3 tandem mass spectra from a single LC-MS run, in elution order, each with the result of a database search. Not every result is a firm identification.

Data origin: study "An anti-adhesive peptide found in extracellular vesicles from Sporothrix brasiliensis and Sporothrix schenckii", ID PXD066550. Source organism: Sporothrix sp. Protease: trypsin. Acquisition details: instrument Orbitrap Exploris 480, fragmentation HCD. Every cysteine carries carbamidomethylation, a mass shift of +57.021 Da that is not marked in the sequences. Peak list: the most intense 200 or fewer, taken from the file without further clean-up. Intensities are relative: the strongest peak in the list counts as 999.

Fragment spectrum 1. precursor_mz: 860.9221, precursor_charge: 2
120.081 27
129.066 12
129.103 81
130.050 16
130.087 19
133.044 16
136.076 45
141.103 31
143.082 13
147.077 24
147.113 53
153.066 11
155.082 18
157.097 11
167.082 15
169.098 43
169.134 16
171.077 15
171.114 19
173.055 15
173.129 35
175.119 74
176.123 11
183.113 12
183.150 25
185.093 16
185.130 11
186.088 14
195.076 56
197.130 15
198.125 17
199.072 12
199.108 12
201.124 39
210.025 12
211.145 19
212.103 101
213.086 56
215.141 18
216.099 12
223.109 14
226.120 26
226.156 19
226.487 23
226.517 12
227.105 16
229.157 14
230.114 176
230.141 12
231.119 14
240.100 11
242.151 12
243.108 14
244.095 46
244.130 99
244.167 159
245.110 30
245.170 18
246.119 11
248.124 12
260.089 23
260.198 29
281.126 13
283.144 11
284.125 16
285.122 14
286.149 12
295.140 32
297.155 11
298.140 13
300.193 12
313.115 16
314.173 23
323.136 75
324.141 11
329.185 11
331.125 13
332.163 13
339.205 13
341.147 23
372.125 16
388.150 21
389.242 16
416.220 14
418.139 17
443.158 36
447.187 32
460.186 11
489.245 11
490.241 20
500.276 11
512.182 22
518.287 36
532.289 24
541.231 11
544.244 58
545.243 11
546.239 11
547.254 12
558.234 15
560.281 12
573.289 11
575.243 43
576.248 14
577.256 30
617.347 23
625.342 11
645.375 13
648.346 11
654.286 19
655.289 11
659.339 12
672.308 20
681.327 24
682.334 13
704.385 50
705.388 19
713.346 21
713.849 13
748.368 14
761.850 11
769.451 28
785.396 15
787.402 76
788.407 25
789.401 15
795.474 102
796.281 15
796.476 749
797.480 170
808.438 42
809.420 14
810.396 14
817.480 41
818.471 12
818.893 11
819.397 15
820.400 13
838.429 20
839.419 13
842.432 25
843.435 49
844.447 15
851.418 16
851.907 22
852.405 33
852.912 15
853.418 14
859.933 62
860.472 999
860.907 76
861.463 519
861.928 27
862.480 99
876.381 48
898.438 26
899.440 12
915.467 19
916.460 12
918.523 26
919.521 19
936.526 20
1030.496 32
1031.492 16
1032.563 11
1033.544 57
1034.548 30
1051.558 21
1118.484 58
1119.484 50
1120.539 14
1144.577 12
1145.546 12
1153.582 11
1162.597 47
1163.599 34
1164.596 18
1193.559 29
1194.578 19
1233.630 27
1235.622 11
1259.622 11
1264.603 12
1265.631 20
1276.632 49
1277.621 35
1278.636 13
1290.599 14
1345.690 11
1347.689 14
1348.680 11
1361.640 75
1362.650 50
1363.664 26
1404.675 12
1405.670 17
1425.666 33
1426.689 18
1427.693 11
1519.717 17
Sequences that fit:
- LSDGANEDTLSVEELK picked at isotope +1 (90%)
Monoisotopic mass: 1718.8210 Da | Matched intensity: 13% | Backbone bonds with an ion: 14 of 15 | Protein match: U2 snRNP component prp10 (prp10, A0ABP0DTL7) | Order not shown by the fragments: L1-S2
Peak identities: 147.113 is y1, 260.198 is y2, 389.242 is y3, 518.287 is y4, 617.347 is y5, 704.385 is y6, 817.480 is y7, 918.523 is y8, 1033.544 is y9, 1162.597 is y10, 1276.632 is y11, 1347.689 is y12, 1404.675 is y13, 1519.717 is y14, 201.124 is b2, 129.103 is y1-H2O, 130.087 is y1-NH3, 500.276 is y4-H2O, 1144.577 is y10-H2O, 1145.546 is y10-NH3, 573.289 is y10-NH3²⁺, 1259.622 is y11-NH3, 183.113 is b2-H2O, 298.140 is b3-H2O, 541.231 is b6-NH3, 173.129 is a2, 851.418 is p-H2O²⁺, 851.907 is p-NH3²⁺, 705.388 is y6 M+1, 852.405 is p-NH3²⁺ M+1, 852.912 is p-NH3²⁺ M+2, 853.418 is p-NH3²⁺ M+3, 919.521 is y8 M+1, 1034.548 is y9 M+1, 1163.599 is y10 M+1, 1164.596 is y10 M+2, 1405.670 is y13 M+1

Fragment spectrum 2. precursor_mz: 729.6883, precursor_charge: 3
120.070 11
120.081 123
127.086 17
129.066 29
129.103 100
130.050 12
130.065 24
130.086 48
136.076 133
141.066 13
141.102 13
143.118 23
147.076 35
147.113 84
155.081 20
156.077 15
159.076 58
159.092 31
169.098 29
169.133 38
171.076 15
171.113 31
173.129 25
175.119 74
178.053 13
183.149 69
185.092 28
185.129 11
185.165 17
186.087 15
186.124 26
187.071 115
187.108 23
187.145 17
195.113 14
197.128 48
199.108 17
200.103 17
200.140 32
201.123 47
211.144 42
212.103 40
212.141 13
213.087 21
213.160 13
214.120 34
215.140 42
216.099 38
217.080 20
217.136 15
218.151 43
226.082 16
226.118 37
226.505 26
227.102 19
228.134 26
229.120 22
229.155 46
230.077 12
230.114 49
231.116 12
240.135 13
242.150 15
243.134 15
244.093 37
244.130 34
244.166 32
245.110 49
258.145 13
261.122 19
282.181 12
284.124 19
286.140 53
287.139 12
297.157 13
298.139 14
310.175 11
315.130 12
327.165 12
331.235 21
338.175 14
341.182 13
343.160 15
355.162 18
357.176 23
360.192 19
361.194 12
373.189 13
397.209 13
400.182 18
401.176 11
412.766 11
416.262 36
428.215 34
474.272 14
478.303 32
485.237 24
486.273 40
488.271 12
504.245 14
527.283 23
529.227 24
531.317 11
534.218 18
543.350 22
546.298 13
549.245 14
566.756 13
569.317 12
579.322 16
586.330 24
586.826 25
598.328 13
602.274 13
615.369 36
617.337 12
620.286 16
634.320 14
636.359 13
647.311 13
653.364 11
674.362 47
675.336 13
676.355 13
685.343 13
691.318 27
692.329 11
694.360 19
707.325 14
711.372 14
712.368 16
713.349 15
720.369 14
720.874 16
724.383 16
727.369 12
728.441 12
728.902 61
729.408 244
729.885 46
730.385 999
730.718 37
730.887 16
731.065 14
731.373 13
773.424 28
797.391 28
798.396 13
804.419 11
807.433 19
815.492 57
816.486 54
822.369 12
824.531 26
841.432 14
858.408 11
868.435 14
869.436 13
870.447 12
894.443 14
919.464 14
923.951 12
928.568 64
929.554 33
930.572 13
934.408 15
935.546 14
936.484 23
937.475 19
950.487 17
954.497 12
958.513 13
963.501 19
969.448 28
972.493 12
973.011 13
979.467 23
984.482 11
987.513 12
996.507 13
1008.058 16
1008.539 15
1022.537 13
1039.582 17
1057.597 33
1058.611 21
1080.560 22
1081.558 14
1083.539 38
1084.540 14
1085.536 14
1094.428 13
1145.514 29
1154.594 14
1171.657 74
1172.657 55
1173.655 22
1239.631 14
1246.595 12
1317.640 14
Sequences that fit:
- IDAGFVQGDTVSQAYDGMIAK picked at isotope +1 (60%)
- ADVEAVNKKEM(ox)TFDDFLAK (10%)
- something else (30%)
Different peptides fit this precursor.
Peak identities, taking the likeliest candidate: 147.113 is y1, 218.151 is y2, 331.235 is y3, 634.320 is y6, 797.391 is y7, 868.435 is y8, 979.467 is y19²⁺, 229.120 is b2, 357.176 is b4, 504.245 is b5, 731.373 is b7, 129.103 is y1-H2O, 130.086 is y1-NH3, 200.140 is y2-H2O, 691.318 is y13-NH3²⁺, 201.123 is a2, 120.081 is immonium F, 136.076 is immonium Y, 798.396 is y7 M+1, 869.436 is y8 M+1, 870.447 is y8 M+2

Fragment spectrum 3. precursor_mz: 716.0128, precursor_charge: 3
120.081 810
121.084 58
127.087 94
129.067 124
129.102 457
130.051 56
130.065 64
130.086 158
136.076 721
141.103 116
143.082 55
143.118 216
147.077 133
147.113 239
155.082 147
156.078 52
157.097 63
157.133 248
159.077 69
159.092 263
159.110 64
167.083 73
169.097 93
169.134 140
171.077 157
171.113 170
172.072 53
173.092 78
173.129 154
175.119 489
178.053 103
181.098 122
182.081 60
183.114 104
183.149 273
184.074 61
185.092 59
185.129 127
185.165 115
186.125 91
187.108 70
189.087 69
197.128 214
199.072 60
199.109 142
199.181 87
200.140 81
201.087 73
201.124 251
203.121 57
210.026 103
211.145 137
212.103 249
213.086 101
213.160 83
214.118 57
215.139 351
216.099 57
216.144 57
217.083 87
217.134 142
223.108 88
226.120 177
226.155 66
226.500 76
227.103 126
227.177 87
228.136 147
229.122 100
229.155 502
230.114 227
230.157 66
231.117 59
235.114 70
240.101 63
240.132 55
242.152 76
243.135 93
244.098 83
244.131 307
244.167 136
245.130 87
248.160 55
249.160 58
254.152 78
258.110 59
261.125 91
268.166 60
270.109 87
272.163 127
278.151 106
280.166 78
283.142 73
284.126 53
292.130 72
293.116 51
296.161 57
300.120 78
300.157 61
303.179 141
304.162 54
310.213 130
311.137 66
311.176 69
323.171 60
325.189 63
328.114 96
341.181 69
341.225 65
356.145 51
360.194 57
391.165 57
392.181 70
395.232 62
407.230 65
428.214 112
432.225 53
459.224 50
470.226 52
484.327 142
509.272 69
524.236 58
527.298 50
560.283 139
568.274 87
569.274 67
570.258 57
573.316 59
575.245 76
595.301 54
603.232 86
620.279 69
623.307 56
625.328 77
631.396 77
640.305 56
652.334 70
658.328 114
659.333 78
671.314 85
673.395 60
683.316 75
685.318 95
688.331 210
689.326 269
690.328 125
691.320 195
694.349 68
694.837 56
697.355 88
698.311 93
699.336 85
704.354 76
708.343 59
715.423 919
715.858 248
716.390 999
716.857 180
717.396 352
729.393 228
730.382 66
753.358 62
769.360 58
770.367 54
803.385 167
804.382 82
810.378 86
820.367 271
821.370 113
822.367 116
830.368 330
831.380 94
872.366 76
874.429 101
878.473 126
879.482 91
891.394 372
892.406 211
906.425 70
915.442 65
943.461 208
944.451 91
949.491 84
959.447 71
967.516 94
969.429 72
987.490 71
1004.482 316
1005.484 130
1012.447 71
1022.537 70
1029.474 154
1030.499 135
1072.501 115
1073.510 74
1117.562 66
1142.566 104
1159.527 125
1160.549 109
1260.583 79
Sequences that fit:
- ALSWAEEQNILAMEQEQR (99%)
Monoisotopic mass: 2145.0161 Da | Matched intensity: 18% | Backbone bonds with an ion: 12 of 17 | Order not shown by the fragments: A1-L2, W4-E6, E7-N9
Peak identities: 175.119 is y1, 303.179 is y2, 432.225 is y3, 560.283 is y4, 689.326 is y5, 820.367 is y6, 891.394 is y7, 1004.482 is y8, 1117.562 is y9, 185.129 is b2, 272.163 is b3, 658.328 is b6, 1029.474 is b9, 1142.566 is b10, 671.314 is y5-H2O, 254.152 is b3-H2O, 640.305 is b6-H2O, 769.360 is b7-H2O, 1012.447 is b9-NH3, 157.133 is a2, 244.167 is a3, 159.092 is immonium W, 659.333 is b6 M+1, 690.328 is y5 M+1, 770.367 is b7-H2O M+1, 821.370 is y6 M+1, 822.367 is y6 M+2, 892.406 is y7 M+1, 1005.484 is y8 M+1